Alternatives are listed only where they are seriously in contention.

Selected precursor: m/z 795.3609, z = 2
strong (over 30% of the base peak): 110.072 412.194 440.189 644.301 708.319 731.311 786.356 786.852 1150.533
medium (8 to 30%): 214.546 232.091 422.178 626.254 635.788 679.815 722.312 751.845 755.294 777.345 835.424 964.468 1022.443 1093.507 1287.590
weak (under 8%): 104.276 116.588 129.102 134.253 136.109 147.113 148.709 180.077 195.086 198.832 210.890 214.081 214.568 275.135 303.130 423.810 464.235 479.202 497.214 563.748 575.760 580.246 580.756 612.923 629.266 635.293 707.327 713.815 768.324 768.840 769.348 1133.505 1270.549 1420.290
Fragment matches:
110.072: immonium H
129.102: y_1-H2O
147.113: y_1
195.086: int HG
214.081: b_3-H2O
232.091: b_3
275.135: a_4
303.130: b_4
412.194: a_5
422.178: b_5-H2O
440.189: b_5
464.235: y_3
479.202: b_6-H2O
497.214: b_6
563.748: b_12 2+
575.760: y_10 2+
626.254: b_7
629.266: b_13 2+
635.293: y_11-H2O 2+
635.788: y_11-NH3 2+
644.301: y_11 2+
679.815: y_12 2+
708.319: y_13 2+
722.312: b_14 2+
751.845: y_14 2+
755.294: b_8
786.356: precursor-H2O 2+
786.852: precursor-NH3 2+
835.424: y_7
964.468: y_8
1093.507: y_9
1133.505: y_10-NH3
1150.533: y_10
1270.549: y_11-NH3
1287.590: y_11
Call: SSGAHGEEGSARMWK - 0.99
Modifications: none
Chemical formula: C65H100N22O23S
Calculated mass: 1588.7052 Da
Intensity explained: 82%
Bonds covered: 11 of 14
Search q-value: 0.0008
Protein match: Cytochrome c oxidase subunit 6A1, mitochondrial (Cox6a1, P43024)
Location: 27-41
Taxon: Mus musculus
Observed mass: 1588.707 Da
Peptide ends: one end was not made by the enzyme

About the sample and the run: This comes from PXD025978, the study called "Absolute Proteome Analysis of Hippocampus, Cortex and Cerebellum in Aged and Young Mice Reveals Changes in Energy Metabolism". Sample: Mus musculus. Sample details: strain: C57BL/10J; extract: SDS lysate, MED FASP LysC and trypsin digest. enzyme=trypsin. Spectra were recorded on Q Exactive HF using HCD fragmentation.